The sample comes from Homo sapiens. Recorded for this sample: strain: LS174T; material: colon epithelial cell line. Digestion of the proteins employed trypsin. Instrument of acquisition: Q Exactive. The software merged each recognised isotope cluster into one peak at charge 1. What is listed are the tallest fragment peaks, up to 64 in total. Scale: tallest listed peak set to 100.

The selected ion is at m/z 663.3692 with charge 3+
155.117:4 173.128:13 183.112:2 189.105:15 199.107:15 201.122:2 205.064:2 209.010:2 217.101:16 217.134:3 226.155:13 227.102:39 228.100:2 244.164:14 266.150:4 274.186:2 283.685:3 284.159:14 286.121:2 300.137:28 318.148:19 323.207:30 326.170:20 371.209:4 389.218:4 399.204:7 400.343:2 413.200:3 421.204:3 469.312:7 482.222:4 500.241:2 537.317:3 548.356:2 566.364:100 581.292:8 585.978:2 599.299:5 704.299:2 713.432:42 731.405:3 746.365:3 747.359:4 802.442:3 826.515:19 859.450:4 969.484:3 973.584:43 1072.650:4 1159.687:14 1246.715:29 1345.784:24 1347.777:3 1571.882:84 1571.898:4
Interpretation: ICTVPEVSSVFIFPPKPK
Probability: 0.99
Modified residues: none
Molecular formula: C95H150N20O24S
Error: +0.3 ppm
Intensity explained: 87%
Cleavages seen: 13 of 17
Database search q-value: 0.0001
Peptide ends: one end was not made by the enzyme
Peak annotations:
155.117 4 ?
173.128 13 int(TV-CO)
183.112 2 int(TV-H2O)
189.105 15 a2
199.107 15 int(PE-CO)
201.122 2 int(TV)
205.064 2 int(CT)
209.010 2 ?
217.101 16 b2
217.134 3 ?
226.155 13 y2-H2O
227.102 39 int(PE)
228.100 2 ?
244.164 14 y2
266.150 4 ?
274.186 2 ?
283.685 3 y5 2+
284.159 14 ?
286.121 2 ?
300.137 28 b3-H2O
318.148 19 b3
323.207 30 int(PPK)
326.170 20 int(VPE)
371.209 4 ?
389.218 4 ?
399.204 7 b4-H2O
400.343 2 ?
413.200 3 int(PEVS)
421.204 3 int(SSVF)
469.312 7 y4
482.222 4 ?
500.241 2 ?
537.317 3 ?
548.356 2 ?
566.364 100 y5
581.292 8 ?
585.978 2 ?
599.299 5 int(PEVSSV)
704.299 2 ?
713.432 42 y6
731.405 3 ?
746.365 3 ?
747.359 4 ?
802.442 3 ?
826.515 19 y7
859.450 4 ?
969.484 3 ?
973.584 43 y8
1072.650 4 y9
1159.687 14 y10
1246.715 29 y11
1345.784 24 y12
1347.777 3 ?
1571.882 84 y14
1571.898 4 ?